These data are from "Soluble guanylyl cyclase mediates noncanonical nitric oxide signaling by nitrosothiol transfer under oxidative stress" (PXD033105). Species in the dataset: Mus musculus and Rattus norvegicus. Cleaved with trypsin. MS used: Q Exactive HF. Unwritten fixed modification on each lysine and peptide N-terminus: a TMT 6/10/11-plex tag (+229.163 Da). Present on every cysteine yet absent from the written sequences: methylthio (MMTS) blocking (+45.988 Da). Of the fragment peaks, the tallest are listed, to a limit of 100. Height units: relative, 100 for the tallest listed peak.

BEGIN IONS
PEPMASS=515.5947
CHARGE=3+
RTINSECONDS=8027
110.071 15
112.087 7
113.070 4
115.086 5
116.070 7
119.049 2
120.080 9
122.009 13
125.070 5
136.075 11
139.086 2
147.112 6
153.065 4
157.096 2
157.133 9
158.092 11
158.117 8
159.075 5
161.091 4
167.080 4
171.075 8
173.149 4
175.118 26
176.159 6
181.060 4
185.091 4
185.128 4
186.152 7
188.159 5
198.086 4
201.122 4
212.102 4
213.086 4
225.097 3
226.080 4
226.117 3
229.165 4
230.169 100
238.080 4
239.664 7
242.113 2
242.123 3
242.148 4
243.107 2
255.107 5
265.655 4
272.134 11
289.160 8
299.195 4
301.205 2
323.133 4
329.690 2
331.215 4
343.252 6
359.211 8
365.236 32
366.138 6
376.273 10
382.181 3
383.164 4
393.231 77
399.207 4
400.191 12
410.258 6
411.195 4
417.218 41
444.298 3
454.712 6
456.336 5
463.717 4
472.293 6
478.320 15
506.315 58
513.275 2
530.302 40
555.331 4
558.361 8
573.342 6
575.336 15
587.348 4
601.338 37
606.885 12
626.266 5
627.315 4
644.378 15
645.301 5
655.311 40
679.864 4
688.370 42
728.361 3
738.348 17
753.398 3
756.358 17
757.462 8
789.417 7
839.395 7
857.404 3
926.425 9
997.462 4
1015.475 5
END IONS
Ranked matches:
1) YICTTSAIQNR	0.99
Monoisotopic mass: 1543.7690 Da; Precursor error: -4.3 ppm; Bonds covered: 10 of 10; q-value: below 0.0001
Assignments: 175.118 is y1, 289.160 is y2, 417.218 is y3, 530.302 is y4, 265.655 is y4^2, 601.338 is y5, 688.370 is y6, 789.417 is y7, 393.231 is b1, 506.315 is b2, 655.311 is b3, 756.358 is b4, 857.404 is b5, 1015.475 is b7, 158.092 is y1-NH3, 272.134 is y2-NH3, 399.207 is y3-H2O, 400.191 is y3-NH3, 513.275 is y4-NH3, 738.348 is b4-H2O, 839.395 is b5-H2O, 926.425 is b6-H2O, 997.462 is b7-H2O, 365.236 is a1, 478.320 is a2, 627.315 is a3, 728.361 is a4, 157.133 is int(AI-CO), 159.075 is int(SA), 185.128 is int(AI), 242.148 is int(IQ), 243.107 is int(QN), 112.087 is immonium R-NH3, 136.075 is immonium Y, 230.169 is intact tag